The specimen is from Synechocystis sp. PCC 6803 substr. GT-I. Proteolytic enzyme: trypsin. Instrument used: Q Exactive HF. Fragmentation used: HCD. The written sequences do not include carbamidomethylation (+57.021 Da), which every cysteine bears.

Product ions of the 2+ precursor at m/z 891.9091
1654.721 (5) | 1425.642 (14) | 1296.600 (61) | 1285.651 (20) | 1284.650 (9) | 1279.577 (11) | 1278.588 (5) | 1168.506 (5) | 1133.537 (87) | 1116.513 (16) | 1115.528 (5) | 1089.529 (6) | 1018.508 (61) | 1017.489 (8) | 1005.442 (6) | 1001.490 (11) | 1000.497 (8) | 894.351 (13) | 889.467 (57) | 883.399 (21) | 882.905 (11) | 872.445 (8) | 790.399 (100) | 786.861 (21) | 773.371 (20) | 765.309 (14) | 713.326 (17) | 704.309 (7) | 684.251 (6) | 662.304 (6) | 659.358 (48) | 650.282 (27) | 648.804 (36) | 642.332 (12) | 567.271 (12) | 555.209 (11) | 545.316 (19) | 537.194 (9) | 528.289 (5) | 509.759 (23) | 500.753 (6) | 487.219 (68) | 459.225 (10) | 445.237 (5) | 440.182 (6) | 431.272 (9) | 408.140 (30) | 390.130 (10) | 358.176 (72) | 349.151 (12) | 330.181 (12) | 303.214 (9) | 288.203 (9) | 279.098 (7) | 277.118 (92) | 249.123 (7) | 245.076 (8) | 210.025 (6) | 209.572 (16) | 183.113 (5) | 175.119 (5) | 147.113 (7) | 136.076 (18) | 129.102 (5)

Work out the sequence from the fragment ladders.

Charge 2+ and m/z 891.9091 put the neutral mass of the precursor at 1781.804 Da.

y ions in order from the C-terminus, measured from water plus a proton (19.018):
y1 147.113: +128.095 = K
y2 303.214: +156.101 = R
y3 431.272: +128.058 = Q
y4 545.316: +114.044 = N
y5 659.358: +114.042 = N
y6 790.399: +131.041 = M
y7 889.467: +99.068 = V
y8 1018.508: +129.041 = E
y9 1133.537: +115.029 = D
y10 1296.600: +163.063 = Y
y11 1425.642: +129.042 = E
Subtract the last y ion from the whole peptide (MH+): 357.17 = an open gap

Here is the b series, read from the N-terminus and starting from a proton (1.007):
b ion 358.176: +357.169 = an open gap
b ion 487.219: +129.043 = E
b ion 650.282: +163.063 = Y
b ion 765.309: +115.027 = D
b ion 894.351: +129.042 = E

These singly charged ions give only part of the sequence: (357.169 Da)EYDEVMNNQRK.

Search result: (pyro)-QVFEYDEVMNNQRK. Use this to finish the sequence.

The gap of 357.169 is (pyro)-QVF, calculated 357.169.
Whole peptide: calculated 1781.804 Da, measured 1781.804.

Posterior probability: 99%
Peak assignments:
mz,ion
129.102,y1-H2O
136.076,immonium Y
147.113,y1
183.113,a2
245.076,int(DE)
249.123,int(FE-CO)
277.118,int(FE)
279.098,int(YD)
303.214,y2
330.181,a3
358.176,b3
390.130,int(EYD-H2O)
408.140,int(EYD)
431.272,y3
440.182,int(FEY)
445.237,y7²⁺
459.225,a4
487.219,b4
500.753,y8-H2O²⁺
509.759,y8²⁺
528.289,y4-NH3
545.316,y4
555.209,int(FEYD)
567.271,y9²⁺
642.332,y5-NH3
648.804,y10²⁺
650.282,b5
659.358,y5
713.326,y11²⁺
765.309,b6
773.371,y6-NH3
786.861,y12²⁺
790.399,y6
872.445,y7-NH3
882.905,prec-H2O²⁺
883.399,prec-NH3²⁺
889.467,y7
894.351,b7
1000.497,y8-H2O
1001.490,y8-NH3
1018.508,y8
1115.528,y9-H2O
1116.513,y9-NH3
1133.537,y9
1278.588,y10-H2O
1279.577,y10-NH3
1296.600,y10
1425.642,y11